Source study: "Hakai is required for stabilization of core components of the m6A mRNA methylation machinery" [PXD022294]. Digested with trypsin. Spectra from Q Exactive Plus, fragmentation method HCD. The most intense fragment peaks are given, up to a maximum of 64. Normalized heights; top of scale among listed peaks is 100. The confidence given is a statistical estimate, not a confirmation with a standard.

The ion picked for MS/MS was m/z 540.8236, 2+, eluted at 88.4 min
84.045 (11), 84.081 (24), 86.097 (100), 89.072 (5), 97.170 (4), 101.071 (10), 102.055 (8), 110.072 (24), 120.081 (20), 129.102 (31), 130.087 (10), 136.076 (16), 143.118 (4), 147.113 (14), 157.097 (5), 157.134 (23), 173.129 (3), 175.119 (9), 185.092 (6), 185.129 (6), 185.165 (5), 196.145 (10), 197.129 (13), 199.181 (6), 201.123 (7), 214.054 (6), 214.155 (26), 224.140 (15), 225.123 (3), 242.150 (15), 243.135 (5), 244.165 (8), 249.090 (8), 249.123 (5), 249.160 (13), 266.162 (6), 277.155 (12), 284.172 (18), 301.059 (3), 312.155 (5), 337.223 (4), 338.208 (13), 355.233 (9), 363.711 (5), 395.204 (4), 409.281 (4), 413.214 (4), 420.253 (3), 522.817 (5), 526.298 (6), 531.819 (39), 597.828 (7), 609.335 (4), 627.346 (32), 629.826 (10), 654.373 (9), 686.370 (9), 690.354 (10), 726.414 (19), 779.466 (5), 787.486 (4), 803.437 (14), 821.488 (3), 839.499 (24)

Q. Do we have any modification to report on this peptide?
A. No.

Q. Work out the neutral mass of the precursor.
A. It comes to 1079.633 Da, via (m/z − 1.00728) × 2.

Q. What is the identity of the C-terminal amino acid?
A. Residue: lysine (K).

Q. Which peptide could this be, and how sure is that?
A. QLLVTIEHK
ID confidence: 99%

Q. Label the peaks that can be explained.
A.
ion	m/z
y1	147.11
y2	284.17
y3	413.21
y4	526.30
y5	627.35
y6	726.41
y6++	363.71
y7	839.50
y7++	420.25
b2	242.15
b3	355.23
y1-H2O	129.10
y1-NH3	130.09
y2-H2O	266.16
y3-H2O	395.20
y5-H2O	609.34
y7-H2O	821.49
b2-H2O	224.14
b2-NH3	225.12
b3-H2O	337.22
b3-NH3	338.21
b7-H2O	779.47
a1	101.07
a2	214.16
prec-H2O++	531.82
int(VT-CO)	173.13
int(VT)	201.12
int(IE)	243.14
imm(E-H2O)	84.05
imm(K-NH3)	84.08
imm(L/I)	86.10
imm(E)	102.06
imm(H)	110.07

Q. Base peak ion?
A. The peak at m/z 86.097 is assigned to imm(L/I), which represents the immonium ion of leucine or isoleucine.